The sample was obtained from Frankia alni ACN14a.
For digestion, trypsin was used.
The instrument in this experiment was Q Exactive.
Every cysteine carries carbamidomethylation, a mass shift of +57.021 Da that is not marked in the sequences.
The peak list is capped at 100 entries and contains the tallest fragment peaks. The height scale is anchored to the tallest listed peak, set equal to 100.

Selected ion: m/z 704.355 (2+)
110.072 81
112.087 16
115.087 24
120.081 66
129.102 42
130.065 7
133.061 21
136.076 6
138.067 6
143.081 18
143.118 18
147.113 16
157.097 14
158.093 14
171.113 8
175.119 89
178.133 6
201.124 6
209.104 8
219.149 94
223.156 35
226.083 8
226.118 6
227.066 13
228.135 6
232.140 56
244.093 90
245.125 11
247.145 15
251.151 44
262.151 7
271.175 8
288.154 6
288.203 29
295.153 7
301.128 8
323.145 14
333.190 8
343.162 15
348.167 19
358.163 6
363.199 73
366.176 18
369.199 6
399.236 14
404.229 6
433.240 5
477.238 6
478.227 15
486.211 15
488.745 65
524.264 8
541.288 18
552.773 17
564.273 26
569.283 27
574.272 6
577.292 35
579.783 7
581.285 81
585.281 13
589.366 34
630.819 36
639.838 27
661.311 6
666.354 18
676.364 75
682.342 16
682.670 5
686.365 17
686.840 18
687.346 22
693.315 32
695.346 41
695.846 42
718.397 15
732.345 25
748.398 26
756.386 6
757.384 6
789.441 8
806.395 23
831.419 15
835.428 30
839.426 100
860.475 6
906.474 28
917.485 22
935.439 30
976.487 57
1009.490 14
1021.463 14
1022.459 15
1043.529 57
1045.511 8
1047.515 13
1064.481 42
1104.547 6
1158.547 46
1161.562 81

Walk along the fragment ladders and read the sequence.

The 2+ precursor at m/z 704.355 corresponds to a neutral mass of 1406.695 Da.

Take water plus a proton (19.018) as the start and read the y series from the C-terminus:
y1 175.119: +156.101 = R
y2 262.151: +87.032 = S
y3 363.199: +101.048 = T
y4 478.227: +115.028 = D
y5 577.292: +99.065 = V
y6 676.364: +99.072 = V
y7 839.426: +163.062 = Y
y8 976.487: +137.061 = H
y9 1047.515: +71.028 = A
y10 1104.547: +57.032 = G
y11 1161.562: +57.015 = G
Subtract the last y ion from the whole peptide (MH+): 246.14 = maybe F + V; order not shown

Starting from a proton (1.007), the b series reads from the N-terminus:
b2 247.145: +246.138 = maybe F + V; order not shown
b(n) 569.283: +322.138 = a gap (residues unknown)
b(n) 732.345: +163.062 = Y
b(n) 831.419: +99.074 = V
b(n) 1045.511: +214.092 = maybe D + V; order not shown
The whole peptide (MH+ - H2O) lies 344.18 above the last b ion, matching a gap (residues unknown)

The steps fix [246.138]GGAHYVVDTSR, where a mass stands for residues that they leave open.

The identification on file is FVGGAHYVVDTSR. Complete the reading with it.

246.138: FV, 246.137 by calculation
Calculated mass 1406.694 Da; observed 1406.695 Da.

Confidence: firm
Peaks accounted for: 839.426 is y7, 219.149 is a2, 175.119 is y1, 581.285 is y11²⁺, 110.072 is immonium H, 1161.562 is y11, 676.364 is y6, 363.199 is y3, 120.081 is immonium F, 488.745 is y8²⁺, 976.487 is y8, 129.102 is int. VG-CO, 695.846 is precursor-NH3²⁺, 695.346 is precursor-H2O²⁺, 630.819 is y12²⁺, 577.292 is y5, 569.283 is b6, 732.345 is b7, 541.288 is a6, 552.773 is y10²⁺, 112.087 is immonium R-NH3, 478.227 is y4, 831.419 is b8, 247.145 is b2, 158.093 is y1-NH3, 157.097 is int. VG, 323.145 is int. GGAH, 1047.515 is y9, 245.125 is y2-NH3, 1045.511 is b10, 301.128 is int. HY, 209.104 is int. AH, 524.264 is y9²⁺, 262.151 is y2, 1104.547 is y10, 136.076 is immonium Y
Likely interfering peptide: DQVEEIESSGGTR, 2+, precursor 703.82. Ions: 244.093 is b2, 333.190 is y3, 343.162 is b3, 477.238 is y5, 564.273 is y6, 693.315 is y7, 806.395 is y8, 935.439 is y9, 1064.481 is y10